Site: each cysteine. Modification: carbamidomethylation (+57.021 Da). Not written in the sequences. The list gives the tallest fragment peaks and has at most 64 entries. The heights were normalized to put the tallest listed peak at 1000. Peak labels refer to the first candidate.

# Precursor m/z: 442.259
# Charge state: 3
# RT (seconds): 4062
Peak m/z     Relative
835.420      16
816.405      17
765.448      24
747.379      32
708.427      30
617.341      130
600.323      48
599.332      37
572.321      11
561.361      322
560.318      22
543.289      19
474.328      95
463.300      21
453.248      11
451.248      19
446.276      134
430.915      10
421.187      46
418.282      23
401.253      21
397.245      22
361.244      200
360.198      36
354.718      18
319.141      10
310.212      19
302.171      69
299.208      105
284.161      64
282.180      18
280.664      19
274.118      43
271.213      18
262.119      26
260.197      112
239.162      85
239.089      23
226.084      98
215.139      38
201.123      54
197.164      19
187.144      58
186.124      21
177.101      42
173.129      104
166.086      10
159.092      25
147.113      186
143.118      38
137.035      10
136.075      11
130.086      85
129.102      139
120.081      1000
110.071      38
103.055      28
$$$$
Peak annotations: y1 +K (147.11); y2 +L (260.20); y3 +T (361.24); y4 +I (474.33); y5 +S (561.36); y6 +F (708.43); y6^2+ (354.72); y7 +G (765.45); b2 +KG (186.12); b3 +I (299.21); b4 +F (446.28); b5 +N (560.32); b5^2+ (280.66); b6 +G (617.34); y1-H2O (129.10); y1-NH3 (130.09); b3-NH3 (282.18); b5-NH3 (543.29); b6-H2O (599.33); b7-NH3 (747.38); a3 (271.21); a4 (418.28); internal SI-CO (173.13); internal IT-CO (187.14); internal SI (201.12); internal IT (215.14); internal FN (262.12); internal SIT-H2O (284.16); internal SIT (302.17); internal FNG (319.14); imm(F) (120.08)
Proposed sequence: KGIFNGFSITLK (confidence 99%)
Modifications: none; Monoisotopic mass: 1323.7551 Da; Backbone bonds with an ion: 10 of 11; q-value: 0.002; Termini: one end was not made by the enzyme

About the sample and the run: Species: Mus musculus. Sample details: material: macrophages; treatment: interleukin-4; extract: K-ε-GG ubiquitin remnant peptide enrichment. Enzyme: trypsin. Note that the data were acquired on Q Exactive with HCD fragmentation.